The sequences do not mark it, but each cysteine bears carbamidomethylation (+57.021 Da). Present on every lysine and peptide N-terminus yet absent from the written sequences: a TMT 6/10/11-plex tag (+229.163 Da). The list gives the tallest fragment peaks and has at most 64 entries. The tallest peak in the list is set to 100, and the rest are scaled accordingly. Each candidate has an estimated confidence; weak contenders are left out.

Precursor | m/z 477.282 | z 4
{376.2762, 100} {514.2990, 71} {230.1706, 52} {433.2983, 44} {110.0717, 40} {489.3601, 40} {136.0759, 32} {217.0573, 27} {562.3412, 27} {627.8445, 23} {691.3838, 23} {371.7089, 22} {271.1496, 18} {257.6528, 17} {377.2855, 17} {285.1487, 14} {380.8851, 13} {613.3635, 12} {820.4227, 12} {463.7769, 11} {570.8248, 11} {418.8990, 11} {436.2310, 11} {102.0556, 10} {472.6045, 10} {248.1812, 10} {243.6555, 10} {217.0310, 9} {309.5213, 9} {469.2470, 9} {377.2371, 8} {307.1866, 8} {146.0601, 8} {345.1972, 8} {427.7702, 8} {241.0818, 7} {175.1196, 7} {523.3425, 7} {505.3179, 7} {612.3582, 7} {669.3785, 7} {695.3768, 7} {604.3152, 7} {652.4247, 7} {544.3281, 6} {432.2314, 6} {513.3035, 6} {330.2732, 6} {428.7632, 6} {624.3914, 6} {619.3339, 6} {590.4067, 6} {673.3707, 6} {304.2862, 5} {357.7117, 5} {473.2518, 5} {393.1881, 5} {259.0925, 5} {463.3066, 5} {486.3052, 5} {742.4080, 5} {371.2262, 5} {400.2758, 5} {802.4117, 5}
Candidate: DSHKVDNYLK
Conf.: very high
Mods: only the fixed ones
Calculated mass: 1905.0928 Da
Organism: Rattus norvegicus
Measured neutral mass: 1905.099 Da
Ion assignments: y1 = 376.2762, tag ion = 230.1706, Imm-H = 110.0717, y2 = 489.3601, Imm-Y = 136.0759, b7++ = 627.8445, b3++ = 285.1487, b6+++ = 380.8851, b4++ = 463.7769, b6++ = 570.8248, b7+++ = 418.8990, b4+++ = 309.5213, b1 = 345.1972, y3 = 652.4247, b2 = 432.2314, b7-NH3++ = 619.3339, b8+++ = 473.2518
Apparently also in the isolation window: FHVEEEGK (3+, m/z 478.27): y2 = 433.2983, b2 = 514.2990, y3 = 562.3412, b3 = 613.3635, y4 = 691.3838, b4 = 742.4080, y5 = 820.4227

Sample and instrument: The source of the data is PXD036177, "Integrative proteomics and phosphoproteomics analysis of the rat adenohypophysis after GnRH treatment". Biological source: Rattus norvegicus. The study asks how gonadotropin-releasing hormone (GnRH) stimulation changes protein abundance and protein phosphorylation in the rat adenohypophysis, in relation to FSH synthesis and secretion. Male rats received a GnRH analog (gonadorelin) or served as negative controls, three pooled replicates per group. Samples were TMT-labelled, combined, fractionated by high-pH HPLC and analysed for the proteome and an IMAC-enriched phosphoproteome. The sample: material: adenohypophysis; multiplexed conditions: negative control and GnRH (gonadorelin) treated. Protease used: trypsin. Spectra were acquired by HCD fragmentation; the instrument was Q Exactive HF.